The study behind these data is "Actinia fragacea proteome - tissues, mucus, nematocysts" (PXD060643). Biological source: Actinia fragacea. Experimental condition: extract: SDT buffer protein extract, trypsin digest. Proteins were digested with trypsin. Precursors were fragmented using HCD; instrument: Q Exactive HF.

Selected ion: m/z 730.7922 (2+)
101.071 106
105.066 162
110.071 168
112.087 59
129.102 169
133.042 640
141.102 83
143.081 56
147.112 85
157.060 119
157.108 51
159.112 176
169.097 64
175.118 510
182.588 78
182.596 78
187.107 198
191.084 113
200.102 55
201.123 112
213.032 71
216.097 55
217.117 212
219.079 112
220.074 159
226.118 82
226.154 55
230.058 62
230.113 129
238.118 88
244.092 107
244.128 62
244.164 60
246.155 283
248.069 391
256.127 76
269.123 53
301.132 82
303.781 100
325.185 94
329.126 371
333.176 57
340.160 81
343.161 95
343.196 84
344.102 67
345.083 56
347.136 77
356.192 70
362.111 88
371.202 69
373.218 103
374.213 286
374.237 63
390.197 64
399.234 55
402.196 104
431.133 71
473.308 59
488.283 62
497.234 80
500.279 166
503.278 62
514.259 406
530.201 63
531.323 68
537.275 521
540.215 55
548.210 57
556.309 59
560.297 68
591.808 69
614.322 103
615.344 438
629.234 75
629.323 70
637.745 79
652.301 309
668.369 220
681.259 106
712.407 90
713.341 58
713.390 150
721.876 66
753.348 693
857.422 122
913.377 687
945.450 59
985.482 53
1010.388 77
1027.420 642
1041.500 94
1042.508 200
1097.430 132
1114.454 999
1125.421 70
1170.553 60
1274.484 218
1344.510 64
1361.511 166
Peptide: VSC(cam)SNC(cam)TDYQAR
Confidence in the match: high, 99%
Modifications: carbamidomethylation on C3 and carbamidomethylation on C6
Elemental formula: C56H89N19O23S2
Explained intensity: 56%
Cleavages seen: 11 of 11
Protein: serine--tRNA ligase (LOC116300296, A0A6P8IA72)
Position in protein: 390-401
Peptide ends: one end was not made by the enzyme
Stretches of unproven order: none
Explained peaks: 175.118 (y(1)), 246.155 (y(2)), 374.213 (y(3)), 537.275 (y(4)), 652.301 (y(5)), 753.348 (y(6)), 913.377 (y(7)), 1027.420 (y(8)), 1114.454 (y(9)), 1274.484 (y(10)), 637.745 (y(10) 2+), 1361.511 (y(11)), 681.259 (y(11) 2+), 187.107 (b(2)), 347.136 (b(3)), 548.210 (b(5)), 157.108 (y(1)-H2O), 1010.388 (y(8)-NH3), 1097.430 (y(9)-NH3), 629.234 (y(10)-NH3 2+), 169.097 (b(2)-H2O), 329.126 (b(3)-H2O), 530.201 (b(5)-H2O), 159.112 (a(2)), 200.102 (QA internal), 220.074 (SC(cam)-CO internal), 230.058 (SC(cam)-H2O internal), 248.069 (SC(cam) internal), 344.102 (C(cam)SN-H2O internal), 362.111 (C(cam)SN internal), 101.071 (Q immonium), 112.087 (R-NH3 immonium), 133.042 (C(cam) immonium)